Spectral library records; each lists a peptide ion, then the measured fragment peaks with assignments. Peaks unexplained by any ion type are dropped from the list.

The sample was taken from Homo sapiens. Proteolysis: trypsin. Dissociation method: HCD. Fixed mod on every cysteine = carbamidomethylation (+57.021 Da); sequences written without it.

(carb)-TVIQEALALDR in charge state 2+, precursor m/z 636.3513
145.061 -> 5 <b1>
158.092 -> 4 <y1-NH3>
175.119 -> 43 <y1>
185.165 -> 9 <int(VI-CO)>
213.160 -> 5 <int(VI)>
226.119 -> 100 <b2-H2O>
242.150 -> 12 <int(IQ)>
244.129 -> 26 <b2>
258.108 -> 10 <int(QE)>
273.119 -> 6 <y2-NH3>
290.148 -> 13 <y2>
294.181 -> 15 <y5 2+>
329.145 -> 9 <int(QEA)>
329.219 -> 6 <a3>
357.213 -> 17 <b3>
371.192 -> 9 <int(IQE)>
386.203 -> 6 <y3-NH3>
403.231 -> 11 <y3>
442.229 -> 5 <int(IQEA)>
449.243 -> 18 <y8-H2O 2+>
474.267 -> 31 <y4>
485.271 -> 5 <b4>
587.350 -> 25 <y5>
614.314 -> 14 <b5>
658.388 -> 51 <y6>
685.349 -> 5 <b6>
769.421 -> 6 <y7-H2O>
787.431 -> 70 <y7>
897.482 -> 12 <y8-H2O>
898.463 -> 29 <y8-NH3>
915.489 -> 98 <y8>
1028.573 -> 41 <y9>
1127.635 -> 8 <y10>
Confidence: 99%

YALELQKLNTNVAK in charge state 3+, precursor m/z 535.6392
129.103 -> 20 <y1-H2O>
130.087 -> 6 <y1-NH3>
136.076 -> 100 <imm Y>
147.113 -> 13 <y1>
200.140 -> 3 <y2-H2O>
207.113 -> 74 <a2>
218.150 -> 13 <y2>
235.108 -> 29 <b2>
314.171 -> 3 <int(ALE)>
315.169 -> 2 <y6-NH3 2+>
348.193 -> 2 <b3>
356.218 -> 3 <int(LEL)>
429.211 -> 2 <int(NTNV)>
431.267 -> 2 <y4>
499.293 -> 2 <y9-H2O 2+>
532.310 -> 6 <y5>
564.841 -> 7 <y10 2+>
646.349 -> 18 <y6>
685.905 -> 10 <y12 2+>
721.421 -> 5 <y13 2+>
741.427 -> 2 <y7-H2O>
742.418 -> 2 <y7-NH3>
759.437 -> 24 <y7>
870.510 -> 2 <y8-NH3>
887.532 -> 13 <y8>
Confidence: 99%

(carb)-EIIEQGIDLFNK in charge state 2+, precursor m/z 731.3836
120.081 -> 6 <imm F>
129.102 -> 32 <y1-H2O>
145.061 -> 19 <a1>
147.113 -> 13 <y1>
173.056 -> 96 <b1>
186.087 -> 5 <int(QG)>
199.181 -> 12 <int(II-CO)>
201.124 -> 7 <int(ID-CO)>
215.139 -> 18 <int(IE-CO)>
227.175 -> 7 <int(II)>
229.118 -> 7 <int(ID)>
243.134 -> 17 <int(IE)>
244.129 -> 7 <y2-NH3>
258.145 -> 19 <a2>
261.156 -> 27 <y2>
286.140 -> 100 <b2>
315.130 -> 4 <int(EQG)>
356.218 -> 7 <int(IIE)>
371.193 -> 4 <int(IEQ)>
371.229 -> 6 <a3>
376.186 -> 6 <int(DLF)>
391.198 -> 6 <y3-NH3>
399.224 -> 30 <b3>
408.223 -> 24 <y3>
414.199 -> 8 <int(QGID)>
428.214 -> 5 <int(IEQG)>
489.267 -> 6 <int(IDLF)>
510.256 -> 6 <b4-H2O>
521.308 -> 18 <y4>
528.268 -> 7 <b4>
636.334 -> 22 <y5>
656.326 -> 7 <b5>
713.346 -> 6 <b6>
749.421 -> 5 <y6>
806.440 -> 30 <y7>
916.485 -> 8 <y8-H2O>
917.473 -> 20 <y8-NH3>
934.504 -> 9 <y8>
1045.531 -> 12 <y9-H2O>
1063.541 -> 24 <y9>
1176.623 -> 15 <y10>
Confidence: 99%

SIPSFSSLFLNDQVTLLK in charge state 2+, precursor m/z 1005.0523
120.081 -> 13 <imm F>
130.086 -> 5 <y1-NH3>
147.112 -> 13 <y1>
157.097 -> 8 <int(PS-CO)>
167.081 -> 14 <int(PS-H2O)>
173.128 -> 28 <a2>
185.092 -> 22 <int(PS)>
201.123 -> 9 <b2>
235.106 -> 4 <int(SF)>
260.196 -> 19 <y2>
314.149 -> 31 <int(PSF-H2O)>
332.159 -> 18 <int(PSF)>
367.195 -> 4 <b4-H2O>
373.279 -> 15 <y3>
419.192 -> 27 <int(PSFS)>
474.328 -> 32 <y4>
506.224 -> 10 <int(PSFSS)>
514.269 -> 7 <b5-H2O>
573.394 -> 10 <y5>
591.312 -> 11 <a6>
601.296 -> 29 <b6-H2O>
619.305 -> 18 <b6>
688.328 -> 6 <b7-H2O>
701.452 -> 14 <y6>
801.406 -> 6 <b8-H2O>
816.479 -> 19 <y7>
895.987 -> 11 <y16-H2O 2+>
896.486 -> 17 <y16-NH3 2+>
904.992 -> 73 <y16 2+>
930.524 -> 60 <y8>
948.484 -> 5 <b9-H2O>
1043.607 -> 70 <y9>
1190.675 -> 100 <y10>
1303.760 -> 32 <y11>
1390.791 -> 33 <y12>
1477.822 -> 34 <y13>
1624.879 -> 9 <y14>
1711.924 -> 8 <y15>
1808.978 -> 8 <y16>
Confidence: 99%